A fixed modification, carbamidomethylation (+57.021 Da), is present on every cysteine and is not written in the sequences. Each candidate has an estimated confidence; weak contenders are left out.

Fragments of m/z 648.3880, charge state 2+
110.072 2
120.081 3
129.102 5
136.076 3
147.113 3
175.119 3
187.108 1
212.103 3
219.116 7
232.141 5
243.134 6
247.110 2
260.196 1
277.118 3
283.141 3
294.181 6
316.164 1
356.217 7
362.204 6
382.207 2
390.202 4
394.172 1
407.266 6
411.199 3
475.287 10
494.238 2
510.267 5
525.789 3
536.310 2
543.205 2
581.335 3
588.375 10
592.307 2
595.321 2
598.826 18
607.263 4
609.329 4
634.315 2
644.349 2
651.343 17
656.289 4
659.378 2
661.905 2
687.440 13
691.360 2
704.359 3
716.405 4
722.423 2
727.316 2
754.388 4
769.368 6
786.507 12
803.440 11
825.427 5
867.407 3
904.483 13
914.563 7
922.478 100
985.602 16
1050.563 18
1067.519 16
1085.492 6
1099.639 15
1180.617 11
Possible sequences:
1. VPNAQVVILGTGK (confident)
PTMs: none
Matched intensity: 26%
Backbone bonds with an ion: 9 of 12
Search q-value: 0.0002
Protein: Starch synthase, chloroplastic/amyloplastic (PPAR00522_LOCUS4721, A0A7S0USV1)
Measured neutral mass: 1294.761 Da
Marked peaks: 147.113 is y1, 362.204 is y4, 475.287 is y5, 588.375 is y6, 687.440 is y7, 786.507 is y8, 914.563 is y9, 985.602 is y10, 1099.639 is y11, 382.207 is b4, 510.267 is b5, 609.329 is b6, 129.102 is y1-H2O, 187.108 is y2-NH3, 592.307 is b6-NH3, 283.141 is int(PNA), 411.199 is int(PNAQ)
Probably co-isolated: M(ox)VKPAFIFDGR (2+), giving 175.119 is y1, 232.141 is y2, 247.110 is b2, 494.238 is y4, 754.388 is y6, 825.427 is y7, 922.478 is y8

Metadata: In terms of species, the sample is from Polytomella sp. SAG 198.80. Recorded for this sample: strain: SAG 198.80; material: cells; medium: HBP medium with butyrate (1 gC/L); time: exponential growth phase. Proteolytic enzyme: trypsin. The data come from Q Exactive HF.